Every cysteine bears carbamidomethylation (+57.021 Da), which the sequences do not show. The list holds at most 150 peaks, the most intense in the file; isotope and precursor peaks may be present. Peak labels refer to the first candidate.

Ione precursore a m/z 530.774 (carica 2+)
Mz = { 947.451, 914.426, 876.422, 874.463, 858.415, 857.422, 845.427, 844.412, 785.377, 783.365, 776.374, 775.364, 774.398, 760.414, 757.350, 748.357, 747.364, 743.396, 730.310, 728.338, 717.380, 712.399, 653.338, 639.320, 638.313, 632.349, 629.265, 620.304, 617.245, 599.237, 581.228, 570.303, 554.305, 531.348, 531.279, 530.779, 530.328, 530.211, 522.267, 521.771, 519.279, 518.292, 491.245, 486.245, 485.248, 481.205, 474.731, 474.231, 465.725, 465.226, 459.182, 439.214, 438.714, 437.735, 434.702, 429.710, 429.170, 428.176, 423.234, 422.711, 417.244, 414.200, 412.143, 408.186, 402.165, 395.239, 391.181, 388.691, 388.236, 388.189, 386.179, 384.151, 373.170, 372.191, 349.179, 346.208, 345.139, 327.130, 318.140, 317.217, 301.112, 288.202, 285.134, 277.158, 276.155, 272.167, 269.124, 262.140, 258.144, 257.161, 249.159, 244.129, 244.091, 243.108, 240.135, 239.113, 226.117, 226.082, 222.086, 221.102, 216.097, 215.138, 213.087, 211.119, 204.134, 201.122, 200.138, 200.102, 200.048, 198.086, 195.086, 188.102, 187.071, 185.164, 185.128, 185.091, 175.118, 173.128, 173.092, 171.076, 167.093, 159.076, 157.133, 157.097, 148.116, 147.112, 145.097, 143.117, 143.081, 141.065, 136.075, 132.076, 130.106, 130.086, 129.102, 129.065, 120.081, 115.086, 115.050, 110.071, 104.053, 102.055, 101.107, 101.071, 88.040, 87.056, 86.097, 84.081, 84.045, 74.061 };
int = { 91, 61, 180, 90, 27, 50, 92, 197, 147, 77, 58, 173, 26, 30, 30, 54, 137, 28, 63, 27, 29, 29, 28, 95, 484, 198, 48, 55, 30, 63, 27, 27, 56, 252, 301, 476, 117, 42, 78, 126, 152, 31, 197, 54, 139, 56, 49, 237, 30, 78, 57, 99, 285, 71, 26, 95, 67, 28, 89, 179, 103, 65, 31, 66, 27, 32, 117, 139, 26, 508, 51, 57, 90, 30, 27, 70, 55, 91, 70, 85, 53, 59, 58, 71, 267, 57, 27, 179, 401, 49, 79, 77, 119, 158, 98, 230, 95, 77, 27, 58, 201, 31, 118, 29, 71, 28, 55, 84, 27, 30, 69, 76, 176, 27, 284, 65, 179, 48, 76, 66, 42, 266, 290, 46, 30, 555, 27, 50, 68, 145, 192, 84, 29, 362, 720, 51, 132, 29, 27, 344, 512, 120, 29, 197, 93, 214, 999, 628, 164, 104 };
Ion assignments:
y1 147.112
y2 262.140
y4 491.245
y5 638.313
y6 775.364
y6^2 388.189
y7 876.422
y7^2 438.714
y8 947.451
y8^2 474.231
b2 185.128
b4 423.234
b5 570.303
b8 914.426
y1-18 129.102
y1-17 130.086
y2-18 244.129
y3-18 372.191
y3-17 373.170
y5-18 620.304
y7-18 858.415
y7-18^2 429.710
y8-18^2 465.226
b6-18 653.338
a2 157.133
a4 395.239
precursor-18^2 521.771
int. TQD-18 327.130
int. TQD 345.139
int. THF 386.179
immonium T 74.061
immonium Q-17 84.045
immonium K-17 84.081
immonium L/I 86.097
immonium D 88.040
immonium Q 101.071
immonium K 101.107
immonium H 110.071
immonium F 120.081
y1-18 M+1 130.106
y1 M+1 148.116
y6^2 M+1 388.691
y7^2 M+1 439.214
y8-18^2 M+1 465.725
y8^2 M+1 474.731
y5 M+1 639.320
y6 M+1 776.374
ID: LATHFTQDK [0.99]
Modifications: none; Formula: C47H73N13O15; Monoisotopic mass: 1059.5349 Da; Bonds covered: 7 of 8; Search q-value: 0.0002; Protein match: Peroxisomal targeting signal 1 receptor (Pex5, O09012); Residues: 20-28; Observed mass: 1059.533 Da; Residues the ladder does not order: T6-Q7
Probable co-eluting peptide: NTDQASMPDNTAAQK, 3+, precursor 531.24. Ions: b2 216.097, y3 346.208, y4 417.244, b4 459.182, y5 518.292, y7 747.364, y8 844.412

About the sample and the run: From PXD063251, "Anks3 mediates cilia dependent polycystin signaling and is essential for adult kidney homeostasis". Material from Mus musculus was analysed. Sample conditions: strain: Pkd1 flox/flox; Pax8rtTA; TetOCre; material: primary kidney cell culture; extract: anti-Anks3 immunoprecipitate, 75 kDa gel band. Peptides were generated by digestion with trypsin. Mass spectrometer: Q Exactive Plus.